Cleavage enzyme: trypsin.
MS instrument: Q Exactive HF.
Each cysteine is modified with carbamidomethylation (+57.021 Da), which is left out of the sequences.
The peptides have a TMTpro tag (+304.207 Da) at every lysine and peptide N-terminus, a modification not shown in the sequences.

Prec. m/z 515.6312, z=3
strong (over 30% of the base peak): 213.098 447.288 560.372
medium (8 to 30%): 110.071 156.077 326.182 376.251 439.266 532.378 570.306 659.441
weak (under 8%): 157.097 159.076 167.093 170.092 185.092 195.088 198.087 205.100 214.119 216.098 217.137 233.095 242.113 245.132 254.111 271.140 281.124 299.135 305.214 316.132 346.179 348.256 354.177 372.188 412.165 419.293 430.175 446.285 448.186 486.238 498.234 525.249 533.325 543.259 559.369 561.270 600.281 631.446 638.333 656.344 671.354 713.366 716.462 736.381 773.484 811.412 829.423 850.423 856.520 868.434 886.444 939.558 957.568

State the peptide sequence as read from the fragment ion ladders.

The precursor at m/z 515.6312 with charge 3+ has a neutral mass of 1543.872 Da.

y series, C-terminal residue first, counted from water plus a proton (19.018):
y1 156.077: +137.059 = H
y2 213.098: +57.021 = G
y3 326.182: +113.084 = L/I
y4 439.266: +113.084 = L/I
y5 570.306: +131.040 = M
y6 671.354: +101.048 = T
y8 829.423: +158.069 = possibly A + S, or G + T
y9 886.444: +57.021 = G
From the end of the y ladder to the whole peptide (MH+): 658.44 = a stretch that the mass alone does not identify

The b series goes from the N-terminus, and its starting value is a proton (1.007):
b1 376.251: +375.244 = A with the terminal +304.21
b2 447.288: +71.037 = A
b3 560.372: +113.084 = L/I
b4 659.441: +99.069 = V
b5 716.462: +57.021 = G
b6 773.484: +57.022 = G

Between the cleavages of b 773.484 and y 671.354, by the precursor mass: 101.05 = T

The matched sequence, AALVGGTTMIIGH, has a theoretical mass of 1543.872 Da. These steps cannot tell L from I.

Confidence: very strong
Ion assignments: 110.071 = Imm-H, 156.077 = y1, 157.097 = internal VG, 159.076 = internal GT, 195.088 = y2-H2O, 198.087 = internal GGT-H2O, 205.100 = internal TM-CO, 213.098 = y2, 214.119 = internal VGG, 216.098 = internal GGT, 217.137 = internal MI-CO, 233.095 = internal TM, 245.132 = internal MI, 305.214 = tag ion, 326.182 = y3, 346.179 = internal TMI, 348.256 = a1, 376.251 = b1, 419.293 = a2, 439.266 = y4, 447.288 = b2, 532.378 = a3, 560.372 = b3, 570.306 = y5, 631.446 = a4, 659.441 = b4, 671.354 = y6, 716.462 = b5, 773.484 = b6, 811.412 = y8-H2O, 829.423 = y8, 856.520 = b7-H2O, 868.434 = y9-H2O, 886.444 = y9, 957.568 = b8-H2O